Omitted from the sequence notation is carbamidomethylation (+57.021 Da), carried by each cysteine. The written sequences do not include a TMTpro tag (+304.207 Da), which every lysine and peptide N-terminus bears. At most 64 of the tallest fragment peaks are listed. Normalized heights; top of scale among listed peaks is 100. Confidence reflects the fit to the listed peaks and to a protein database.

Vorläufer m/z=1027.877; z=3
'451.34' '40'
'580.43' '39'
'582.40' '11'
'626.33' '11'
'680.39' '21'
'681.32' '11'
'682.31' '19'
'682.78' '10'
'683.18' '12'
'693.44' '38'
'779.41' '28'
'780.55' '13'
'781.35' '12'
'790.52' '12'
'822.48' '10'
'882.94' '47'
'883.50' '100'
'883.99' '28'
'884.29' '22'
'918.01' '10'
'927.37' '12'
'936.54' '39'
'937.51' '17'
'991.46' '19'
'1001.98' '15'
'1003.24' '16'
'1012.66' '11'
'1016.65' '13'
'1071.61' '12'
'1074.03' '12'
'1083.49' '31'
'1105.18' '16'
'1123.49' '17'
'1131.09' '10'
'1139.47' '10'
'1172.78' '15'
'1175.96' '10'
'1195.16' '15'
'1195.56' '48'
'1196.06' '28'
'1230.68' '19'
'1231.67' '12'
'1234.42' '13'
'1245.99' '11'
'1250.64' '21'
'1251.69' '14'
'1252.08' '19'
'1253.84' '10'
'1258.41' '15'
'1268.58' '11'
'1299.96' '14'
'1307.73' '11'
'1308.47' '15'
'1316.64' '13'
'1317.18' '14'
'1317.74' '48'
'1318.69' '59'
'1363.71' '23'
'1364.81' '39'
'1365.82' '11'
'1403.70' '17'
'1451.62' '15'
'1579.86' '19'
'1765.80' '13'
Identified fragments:
451.34 → y_1
580.43 → y_2
693.44 → y_3
822.48 → y_4
936.54 → y_5
1083.49 → y_6
1230.68 → y_7
1317.74 → y_8
1307.73 → y_19++
680.39 → b_3
779.41 → b_4
1250.64 → b_8
1363.71 → b_9
882.94 → b_12++
1074.03 → b_15++
1195.56 → b_17++
1316.64 → b_19++
681.32 → b_3 M+1
780.55 → b_4 M+1
937.51 → y_5 M+1
1231.67 → y_7 M+1
Top hit: YLVVNDNQISQWSFFNELEK (prob. 99%)
Modified residues: only the fixed ones
Chemical formula: C130[13C]14H215N29[15N]4O41
Share of listed intensity explained: 41%
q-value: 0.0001
Organism: Homo sapiens
Observed mass: 3080.609 Da
Residues the ladder does not order: L2-V3, N5-Q8, S10-W12

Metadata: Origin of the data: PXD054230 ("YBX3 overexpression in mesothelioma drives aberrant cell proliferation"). Organism(s): Homo sapiens. The sample: material: cultured cells; mixed conditions: mesothelioma patient-derived cell lines 7T, 8T, 13T and healthy primary control cells. Proteolysis: trypsin. How were the spectra acquired? On Orbitrap Fusion Lumos, using CID. The fragment scans are low resolution (about ±0.5 m/z).